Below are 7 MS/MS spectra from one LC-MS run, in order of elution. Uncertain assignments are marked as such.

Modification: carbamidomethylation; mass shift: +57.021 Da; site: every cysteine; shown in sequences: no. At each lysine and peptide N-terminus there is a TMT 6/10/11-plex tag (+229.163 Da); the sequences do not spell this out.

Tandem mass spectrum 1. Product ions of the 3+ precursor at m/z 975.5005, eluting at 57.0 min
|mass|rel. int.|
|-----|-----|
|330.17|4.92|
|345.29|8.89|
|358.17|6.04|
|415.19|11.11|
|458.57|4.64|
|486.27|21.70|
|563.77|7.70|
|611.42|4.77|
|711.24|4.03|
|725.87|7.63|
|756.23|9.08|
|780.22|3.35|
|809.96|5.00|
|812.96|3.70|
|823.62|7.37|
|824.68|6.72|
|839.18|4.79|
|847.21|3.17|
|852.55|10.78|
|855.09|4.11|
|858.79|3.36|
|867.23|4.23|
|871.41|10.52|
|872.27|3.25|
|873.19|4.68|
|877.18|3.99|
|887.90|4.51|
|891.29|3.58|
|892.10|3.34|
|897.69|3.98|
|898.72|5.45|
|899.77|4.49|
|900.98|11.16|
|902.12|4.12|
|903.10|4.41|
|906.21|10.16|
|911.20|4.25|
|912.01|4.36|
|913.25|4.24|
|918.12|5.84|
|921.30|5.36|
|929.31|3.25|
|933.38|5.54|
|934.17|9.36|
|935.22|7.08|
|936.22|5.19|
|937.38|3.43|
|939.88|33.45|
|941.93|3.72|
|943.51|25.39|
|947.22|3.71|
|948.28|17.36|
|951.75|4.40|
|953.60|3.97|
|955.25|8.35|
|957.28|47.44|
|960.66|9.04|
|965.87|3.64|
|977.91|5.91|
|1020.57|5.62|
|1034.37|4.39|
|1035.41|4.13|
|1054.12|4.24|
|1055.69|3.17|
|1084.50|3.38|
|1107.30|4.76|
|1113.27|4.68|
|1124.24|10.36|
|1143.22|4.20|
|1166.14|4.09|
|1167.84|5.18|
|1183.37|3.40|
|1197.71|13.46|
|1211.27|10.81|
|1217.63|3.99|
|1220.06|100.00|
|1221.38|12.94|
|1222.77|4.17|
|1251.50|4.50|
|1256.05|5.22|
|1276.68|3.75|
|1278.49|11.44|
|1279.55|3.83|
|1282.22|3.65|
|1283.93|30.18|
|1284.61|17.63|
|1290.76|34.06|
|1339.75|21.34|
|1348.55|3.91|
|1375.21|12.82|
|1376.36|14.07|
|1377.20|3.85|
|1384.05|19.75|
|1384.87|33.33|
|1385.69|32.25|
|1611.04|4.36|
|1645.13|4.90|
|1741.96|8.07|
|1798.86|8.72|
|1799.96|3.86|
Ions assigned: 345.29 -> y3+, 756.23 -> y8+, 1124.24 -> y12+, 1221.38 -> y13+, 1278.49 -> y14+, 1741.96 -> y19+, 871.41 -> y19++, 1798.86 -> y20+, 1143.22 -> y25++, 1220.06 -> y27++, 1283.93 -> y29++, 358.17 -> b1+, 415.19 -> b2+, 486.27 -> b3+, 711.24 -> b6+, 1183.37 -> b11+, 852.55 -> b17++, 900.98 -> b18++, 1034.37 -> b21++, 1197.71 -> b25++, 1290.76 -> b27++, 839.18 -> y9-H2O+, 780.22 -> b7-H2O+, 330.17 -> a1+, 1211.27 -> y27-H2O++ or y27-NH3++, 1279.55 -> y14+ isotope, 1799.96 -> y20+ isotope
Peptide matches:
#1 QGAPGASGDRGPP[Oxidation]GPVGPPGLTGPAGEP[Oxidation]GR | more likely than not, 65%
#2 QGAPGASGDRGP[Oxidation]PGPVGPPGLTGPAGEP[Oxidation]GR | less likely, 5%
Observed mass: 2923.480 Da

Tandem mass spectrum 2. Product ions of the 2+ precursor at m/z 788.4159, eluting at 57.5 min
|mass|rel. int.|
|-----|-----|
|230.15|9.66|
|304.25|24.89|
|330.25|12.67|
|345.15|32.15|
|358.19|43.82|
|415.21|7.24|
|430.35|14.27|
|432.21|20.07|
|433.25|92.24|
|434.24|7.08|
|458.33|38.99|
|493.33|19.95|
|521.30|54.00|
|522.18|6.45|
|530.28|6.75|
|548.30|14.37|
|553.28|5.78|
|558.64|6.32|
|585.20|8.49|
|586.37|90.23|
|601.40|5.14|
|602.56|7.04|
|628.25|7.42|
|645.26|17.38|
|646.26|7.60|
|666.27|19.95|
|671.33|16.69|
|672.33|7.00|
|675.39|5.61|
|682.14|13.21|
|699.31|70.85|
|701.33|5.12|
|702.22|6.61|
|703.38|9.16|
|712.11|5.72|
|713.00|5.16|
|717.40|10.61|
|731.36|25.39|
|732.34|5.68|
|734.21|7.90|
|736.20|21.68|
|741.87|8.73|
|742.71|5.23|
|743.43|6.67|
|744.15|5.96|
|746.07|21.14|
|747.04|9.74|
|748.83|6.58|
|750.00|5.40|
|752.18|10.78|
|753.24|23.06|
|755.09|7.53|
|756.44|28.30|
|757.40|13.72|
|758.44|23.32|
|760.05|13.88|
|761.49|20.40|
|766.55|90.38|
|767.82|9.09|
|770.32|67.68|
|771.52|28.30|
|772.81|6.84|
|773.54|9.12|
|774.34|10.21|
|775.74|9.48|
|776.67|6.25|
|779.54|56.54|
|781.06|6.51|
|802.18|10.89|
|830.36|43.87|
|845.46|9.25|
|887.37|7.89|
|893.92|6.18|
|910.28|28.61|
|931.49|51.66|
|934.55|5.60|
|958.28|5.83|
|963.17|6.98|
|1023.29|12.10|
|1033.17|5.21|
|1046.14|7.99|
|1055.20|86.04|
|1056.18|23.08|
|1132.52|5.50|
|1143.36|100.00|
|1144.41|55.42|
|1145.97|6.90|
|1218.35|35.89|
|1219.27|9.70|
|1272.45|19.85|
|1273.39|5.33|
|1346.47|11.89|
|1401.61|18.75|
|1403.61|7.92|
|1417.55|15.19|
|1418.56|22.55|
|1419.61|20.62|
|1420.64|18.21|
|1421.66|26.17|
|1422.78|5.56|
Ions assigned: 304.25 -> y2+, 433.25 -> y3+, 548.30 -> y4+, 645.26 -> y5+, 746.07 -> y6+, 845.46 -> y7+, 1055.20 -> y9+, 1218.35 -> y10+, 358.19 -> b1+, 521.30 -> b2+, 731.36 -> b4+, 830.36 -> b5+, 931.49 -> b6+, 1143.36 -> b8+, 1272.45 -> b9+, 1401.61 -> b10+, 415.21 -> y3-H2O+, 530.28 -> y4-H2O+, 628.25 -> y5-NH3+, 601.40 -> b3-NH3+, 330.25 -> a1+, 493.33 -> a2+, 703.38 -> a4+, 779.54 -> precursor-H2O++, 434.24 -> y3+ isotope, 522.18 -> b2+ isotope, 646.26 -> y5+ isotope, 732.34 -> b4+ isotope, 747.04 -> y6+ isotope, 1056.18 -> y9+ isotope, 1144.41 -> b8+ isotope, 1219.27 -> y10+ isotope, 1273.39 -> b9+ isotope
Peptide matches:
#1 QYPLVTPN[Deamidated]EER | almost certain, 99%
Mods: deamidation on N8
Theoretical neutral mass: 1574.8143 Da
Observed mass: 1574.817 Da

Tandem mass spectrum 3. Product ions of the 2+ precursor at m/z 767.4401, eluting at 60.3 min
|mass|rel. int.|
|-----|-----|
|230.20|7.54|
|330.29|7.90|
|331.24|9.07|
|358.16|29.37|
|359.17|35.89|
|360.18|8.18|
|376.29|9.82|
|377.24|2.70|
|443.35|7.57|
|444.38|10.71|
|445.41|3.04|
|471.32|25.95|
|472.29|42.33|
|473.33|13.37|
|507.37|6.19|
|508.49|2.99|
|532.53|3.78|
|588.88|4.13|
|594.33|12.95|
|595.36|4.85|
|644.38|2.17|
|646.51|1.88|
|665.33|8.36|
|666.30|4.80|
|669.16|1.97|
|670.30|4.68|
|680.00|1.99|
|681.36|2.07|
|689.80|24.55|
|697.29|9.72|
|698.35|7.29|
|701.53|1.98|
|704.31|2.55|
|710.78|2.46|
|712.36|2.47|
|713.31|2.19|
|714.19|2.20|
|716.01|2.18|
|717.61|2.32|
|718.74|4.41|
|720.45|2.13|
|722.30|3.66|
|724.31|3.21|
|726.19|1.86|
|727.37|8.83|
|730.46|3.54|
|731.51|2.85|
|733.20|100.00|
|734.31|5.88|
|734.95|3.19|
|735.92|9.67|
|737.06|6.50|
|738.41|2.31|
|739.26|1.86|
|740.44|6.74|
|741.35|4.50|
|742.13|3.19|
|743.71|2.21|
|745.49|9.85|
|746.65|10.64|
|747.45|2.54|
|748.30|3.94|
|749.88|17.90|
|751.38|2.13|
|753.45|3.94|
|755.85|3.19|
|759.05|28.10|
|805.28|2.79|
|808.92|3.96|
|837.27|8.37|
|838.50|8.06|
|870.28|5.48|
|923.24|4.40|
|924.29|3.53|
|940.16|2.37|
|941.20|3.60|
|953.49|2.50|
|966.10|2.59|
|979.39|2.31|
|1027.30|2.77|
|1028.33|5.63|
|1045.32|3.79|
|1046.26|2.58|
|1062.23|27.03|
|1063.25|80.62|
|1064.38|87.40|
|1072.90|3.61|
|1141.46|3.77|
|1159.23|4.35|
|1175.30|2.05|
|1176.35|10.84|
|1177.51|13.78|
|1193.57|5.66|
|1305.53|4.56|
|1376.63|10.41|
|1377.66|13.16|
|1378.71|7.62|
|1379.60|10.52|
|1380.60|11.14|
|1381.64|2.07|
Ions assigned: 376.29 -> y1+, 507.37 -> y2+, 594.33 -> y3+, 665.33 -> y4+, 837.27 -> y6+, 1063.25 -> y8+, 1176.35 -> y9+, 358.16 -> b1+, 471.32 -> b2+, 697.29 -> b4+, 359.17 -> y1-NH3+, 748.30 -> y5-H2O+, 751.38 -> b5-NH3+, 1141.46 -> b9-NH3+, 330.29 -> a1+, 443.35 -> a2+, 740.44 -> a5+, 360.18 -> y1-NH3+ isotope, 377.24 -> y1+ isotope, 595.36 -> y3+ isotope, 666.30 -> y4+ isotope
Peptide matches:
#1 QIPQ[Deamidated]ATASMK | highly likely, 95%
Mods: deamidation on Q4
Theoretical neutral mass: 1532.8638 Da
Observed mass: 1532.866 Da

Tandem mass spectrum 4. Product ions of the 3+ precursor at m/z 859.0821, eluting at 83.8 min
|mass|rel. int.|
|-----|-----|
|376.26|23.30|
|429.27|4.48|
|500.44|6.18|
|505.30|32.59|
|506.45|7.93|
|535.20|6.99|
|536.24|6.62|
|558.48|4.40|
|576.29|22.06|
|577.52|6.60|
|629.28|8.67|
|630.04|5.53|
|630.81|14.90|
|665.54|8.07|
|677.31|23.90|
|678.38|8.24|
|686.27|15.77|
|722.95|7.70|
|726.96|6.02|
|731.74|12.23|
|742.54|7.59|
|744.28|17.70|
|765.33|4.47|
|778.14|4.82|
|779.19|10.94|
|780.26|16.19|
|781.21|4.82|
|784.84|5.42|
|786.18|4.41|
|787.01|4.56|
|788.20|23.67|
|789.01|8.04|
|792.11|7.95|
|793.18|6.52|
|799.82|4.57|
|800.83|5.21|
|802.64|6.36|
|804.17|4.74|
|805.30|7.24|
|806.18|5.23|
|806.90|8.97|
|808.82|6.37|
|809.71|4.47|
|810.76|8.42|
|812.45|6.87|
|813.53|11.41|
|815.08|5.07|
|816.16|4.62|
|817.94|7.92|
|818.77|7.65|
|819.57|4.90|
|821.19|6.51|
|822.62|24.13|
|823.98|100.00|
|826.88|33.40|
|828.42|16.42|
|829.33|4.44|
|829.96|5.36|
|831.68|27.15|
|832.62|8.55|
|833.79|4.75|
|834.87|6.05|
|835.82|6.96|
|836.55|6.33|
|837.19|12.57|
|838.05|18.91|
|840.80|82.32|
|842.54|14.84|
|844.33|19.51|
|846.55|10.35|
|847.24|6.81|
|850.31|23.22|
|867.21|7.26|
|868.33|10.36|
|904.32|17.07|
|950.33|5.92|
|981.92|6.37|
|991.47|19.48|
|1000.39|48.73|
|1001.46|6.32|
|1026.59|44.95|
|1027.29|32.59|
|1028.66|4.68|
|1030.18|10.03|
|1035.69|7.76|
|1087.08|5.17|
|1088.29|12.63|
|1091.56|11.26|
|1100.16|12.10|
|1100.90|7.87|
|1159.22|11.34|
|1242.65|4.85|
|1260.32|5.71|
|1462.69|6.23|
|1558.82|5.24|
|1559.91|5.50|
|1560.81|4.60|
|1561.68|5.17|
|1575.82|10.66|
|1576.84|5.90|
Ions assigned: 376.26 -> y1+, 505.30 -> y2+, 576.29 -> y3+, 677.31 -> y4+, 1000.39 -> y6+, 429.27 -> b2+, 780.26 -> b5+, 630.81 -> b9++, 1462.69 -> b11+, 731.74 -> b11++, 1575.82 -> b12+, 788.20 -> b12++, 868.33 -> b13++, 850.31 -> b6-NH3+, 665.54 -> b10-H2O++, 991.47 -> b15-H2O++, 1027.29 -> b16-H2O++, 1091.56 -> b17-H2O++, 506.45 -> y2+ isotope, 678.38 -> y4+ isotope, 781.21 -> b5+ isotope, 1001.46 -> y6+ isotope, 1576.84 -> b12+ isotope
Peptide matches:
#1 QASTYSYETSDLCYTAEK | almost certain, 99%
Mods: only the fixed ones
Theoretical neutral mass: 2574.2201 Da
Observed mass: 2574.224 Da
Specificity: one end was not made by the enzyme

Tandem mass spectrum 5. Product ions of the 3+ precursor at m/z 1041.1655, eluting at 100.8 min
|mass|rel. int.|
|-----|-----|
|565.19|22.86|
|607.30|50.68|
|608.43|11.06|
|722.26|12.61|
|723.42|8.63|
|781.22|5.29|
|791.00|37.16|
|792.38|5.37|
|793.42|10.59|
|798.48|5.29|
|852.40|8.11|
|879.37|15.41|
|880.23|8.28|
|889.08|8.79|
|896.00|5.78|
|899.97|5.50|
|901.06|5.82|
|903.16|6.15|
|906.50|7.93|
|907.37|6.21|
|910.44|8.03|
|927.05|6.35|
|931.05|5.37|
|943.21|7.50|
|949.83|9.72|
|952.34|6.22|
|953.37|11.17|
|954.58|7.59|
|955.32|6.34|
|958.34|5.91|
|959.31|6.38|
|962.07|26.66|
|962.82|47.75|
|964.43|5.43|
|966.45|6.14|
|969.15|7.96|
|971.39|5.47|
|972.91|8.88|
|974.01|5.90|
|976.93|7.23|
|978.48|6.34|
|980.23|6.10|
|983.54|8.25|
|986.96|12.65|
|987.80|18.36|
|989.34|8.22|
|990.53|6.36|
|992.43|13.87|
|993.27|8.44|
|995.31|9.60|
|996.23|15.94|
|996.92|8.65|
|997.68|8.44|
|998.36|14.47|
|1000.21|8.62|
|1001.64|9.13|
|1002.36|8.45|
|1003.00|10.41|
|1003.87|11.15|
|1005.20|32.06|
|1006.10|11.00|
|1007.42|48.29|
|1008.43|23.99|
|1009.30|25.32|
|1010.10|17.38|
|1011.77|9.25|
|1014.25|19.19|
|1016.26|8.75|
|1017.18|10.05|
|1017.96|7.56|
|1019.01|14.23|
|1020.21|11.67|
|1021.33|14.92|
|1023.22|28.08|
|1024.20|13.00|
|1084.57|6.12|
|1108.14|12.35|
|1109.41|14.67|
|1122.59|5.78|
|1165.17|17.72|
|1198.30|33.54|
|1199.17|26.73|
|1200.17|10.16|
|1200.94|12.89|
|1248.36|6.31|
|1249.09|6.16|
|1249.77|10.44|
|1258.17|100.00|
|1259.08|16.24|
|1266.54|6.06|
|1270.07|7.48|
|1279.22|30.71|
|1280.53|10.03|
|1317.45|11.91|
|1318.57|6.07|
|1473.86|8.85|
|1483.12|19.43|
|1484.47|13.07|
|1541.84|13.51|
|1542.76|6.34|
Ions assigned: 607.30 -> y3+, 722.26 -> y4+, 793.42 -> y5+, 791.00 -> y9++, 962.82 -> y13++, 1279.22 -> y20++, 565.19 -> b3+, 879.37 -> b7+, 1198.30 -> b10+, 949.83 -> b15++, 1007.42 -> b16++, 1165.17 -> b18++, 1258.17 -> b20++, 608.43 -> y3+ isotope, 880.23 -> b7+ isotope, 1199.17 -> b10+ isotope
Peptide matches:
#1 GYDSAGVGFDGGNDKDWEAN[Deamidated]ACK | almost certain, 99%
Mods: deamidation on N20
Theoretical neutral mass: 3120.4703 Da
Observed mass: 3120.475 Da

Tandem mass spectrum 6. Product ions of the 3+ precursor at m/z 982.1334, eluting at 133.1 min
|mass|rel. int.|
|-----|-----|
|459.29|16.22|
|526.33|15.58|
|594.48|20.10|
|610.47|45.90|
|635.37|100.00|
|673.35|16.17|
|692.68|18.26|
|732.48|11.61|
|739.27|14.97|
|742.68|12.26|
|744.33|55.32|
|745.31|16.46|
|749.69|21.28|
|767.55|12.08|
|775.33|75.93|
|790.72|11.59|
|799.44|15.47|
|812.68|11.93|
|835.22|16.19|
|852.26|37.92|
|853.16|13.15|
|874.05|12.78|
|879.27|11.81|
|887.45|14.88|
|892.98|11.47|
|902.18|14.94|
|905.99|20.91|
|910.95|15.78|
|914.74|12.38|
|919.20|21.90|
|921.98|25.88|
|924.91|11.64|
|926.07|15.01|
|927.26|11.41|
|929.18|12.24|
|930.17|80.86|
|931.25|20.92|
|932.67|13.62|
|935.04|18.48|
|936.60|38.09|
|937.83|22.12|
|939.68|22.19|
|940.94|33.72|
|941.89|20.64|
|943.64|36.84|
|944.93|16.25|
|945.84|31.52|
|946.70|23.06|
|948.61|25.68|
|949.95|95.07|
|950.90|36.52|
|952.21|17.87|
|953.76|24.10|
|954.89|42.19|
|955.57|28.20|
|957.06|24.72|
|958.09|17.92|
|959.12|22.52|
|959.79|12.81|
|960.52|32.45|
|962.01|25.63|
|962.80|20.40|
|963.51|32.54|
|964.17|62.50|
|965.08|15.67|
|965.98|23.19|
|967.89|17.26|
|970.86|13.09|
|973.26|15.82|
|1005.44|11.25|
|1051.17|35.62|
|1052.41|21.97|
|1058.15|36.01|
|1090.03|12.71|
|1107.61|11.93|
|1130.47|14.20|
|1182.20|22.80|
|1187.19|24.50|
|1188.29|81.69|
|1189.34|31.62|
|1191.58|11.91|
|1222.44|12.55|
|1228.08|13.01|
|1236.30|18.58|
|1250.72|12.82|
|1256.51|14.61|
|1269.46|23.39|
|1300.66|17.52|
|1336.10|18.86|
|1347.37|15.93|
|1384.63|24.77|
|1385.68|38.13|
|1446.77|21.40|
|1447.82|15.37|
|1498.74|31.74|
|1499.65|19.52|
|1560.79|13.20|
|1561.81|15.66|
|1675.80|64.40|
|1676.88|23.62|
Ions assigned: 610.47 -> y5+, 739.27 -> y6+, 852.26 -> y7+, 1051.17 -> y9+, 526.33 -> y9++, 1269.46 -> y11+, 635.37 -> y11++, 1384.63 -> y12+, 692.68 -> y12++, 1498.74 -> y13+, 749.69 -> y13++, 799.44 -> y14++, 879.27 -> y15++, 943.64 -> y16++, 1187.19 -> y20++, 459.29 -> b2+, 673.35 -> b4+, 744.33 -> b5+, 930.17 -> b6+, 1347.37 -> b9+, 1560.79 -> b11+, 1675.80 -> b12+, 1300.66 -> b20++, 1336.10 -> b21++, 1385.68 -> b22++, 745.31 -> b5+ isotope, 853.16 -> y7+ isotope, 931.25 -> b6+ isotope, 1499.65 -> y13+ isotope, 1561.81 -> b11+ isotope, 1676.88 -> b12+ isotope
Peptide matches:
#1 NDITAWQECVNN[Deamidated]SMAQLEHQAVR | highly likely, 90%
Mods: deamidation on N12
Theoretical neutral mass: 2943.3806 Da
Observed mass: 2943.378 Da

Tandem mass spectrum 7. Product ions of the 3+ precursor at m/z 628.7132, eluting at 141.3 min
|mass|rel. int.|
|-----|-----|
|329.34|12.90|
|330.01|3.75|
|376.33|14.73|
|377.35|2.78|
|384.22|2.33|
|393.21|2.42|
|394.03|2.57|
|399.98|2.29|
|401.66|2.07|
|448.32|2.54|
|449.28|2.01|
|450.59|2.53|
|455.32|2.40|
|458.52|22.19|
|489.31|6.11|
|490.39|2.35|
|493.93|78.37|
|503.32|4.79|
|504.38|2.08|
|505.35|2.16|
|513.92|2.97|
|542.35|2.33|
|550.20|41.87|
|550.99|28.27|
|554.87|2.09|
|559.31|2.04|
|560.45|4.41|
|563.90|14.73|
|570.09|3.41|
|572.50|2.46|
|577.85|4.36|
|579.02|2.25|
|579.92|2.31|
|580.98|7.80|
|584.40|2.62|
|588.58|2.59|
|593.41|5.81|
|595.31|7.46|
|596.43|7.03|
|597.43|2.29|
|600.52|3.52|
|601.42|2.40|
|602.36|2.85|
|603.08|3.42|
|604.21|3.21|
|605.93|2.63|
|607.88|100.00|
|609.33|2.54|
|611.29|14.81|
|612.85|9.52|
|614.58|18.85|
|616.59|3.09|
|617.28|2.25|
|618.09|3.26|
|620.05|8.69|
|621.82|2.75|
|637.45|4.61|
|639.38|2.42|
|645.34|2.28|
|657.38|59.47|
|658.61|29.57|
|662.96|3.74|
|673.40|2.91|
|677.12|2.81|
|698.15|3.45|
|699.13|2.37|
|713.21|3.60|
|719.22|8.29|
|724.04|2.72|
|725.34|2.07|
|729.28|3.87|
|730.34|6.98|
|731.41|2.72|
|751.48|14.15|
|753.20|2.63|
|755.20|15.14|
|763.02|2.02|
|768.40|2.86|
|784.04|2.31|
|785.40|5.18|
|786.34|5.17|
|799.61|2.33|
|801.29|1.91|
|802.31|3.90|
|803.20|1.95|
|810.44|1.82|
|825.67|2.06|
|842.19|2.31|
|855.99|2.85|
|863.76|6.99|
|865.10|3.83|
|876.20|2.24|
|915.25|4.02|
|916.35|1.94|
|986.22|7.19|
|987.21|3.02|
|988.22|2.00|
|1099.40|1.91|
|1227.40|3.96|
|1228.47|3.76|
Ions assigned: 376.33 -> y1+, 489.31 -> y2+, 560.45 -> y3+, 657.38 -> y4+, 329.34 -> y4++, 602.36 -> b4+, 673.40 -> b5+, 802.31 -> b6+, 458.52 -> b7++, 493.93 -> b8++, 550.20 -> b9++, 614.58 -> b10++, 755.20 -> b13++, 377.35 -> y1+ isotope, 490.39 -> y2+ isotope, 803.20 -> b6+ isotope
Peptide matches:
#1 GDVTAQ[Deamidated]IALQPALK | highly likely, 85%
Mods: deamidation on Q6
Theoretical neutral mass: 1883.1134 Da
Observed mass: 1883.118 Da

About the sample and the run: The sample was taken from Homo sapiens. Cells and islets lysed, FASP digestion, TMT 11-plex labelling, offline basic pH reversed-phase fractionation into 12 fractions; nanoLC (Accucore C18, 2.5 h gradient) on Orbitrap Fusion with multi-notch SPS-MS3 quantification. Protease: trypsin. The peptide ions were fragmented by CID; the mass spectrometer was Orbitrap Fusion. Low-resolution MS/MS; allow 0.5 m/z on fragment masses.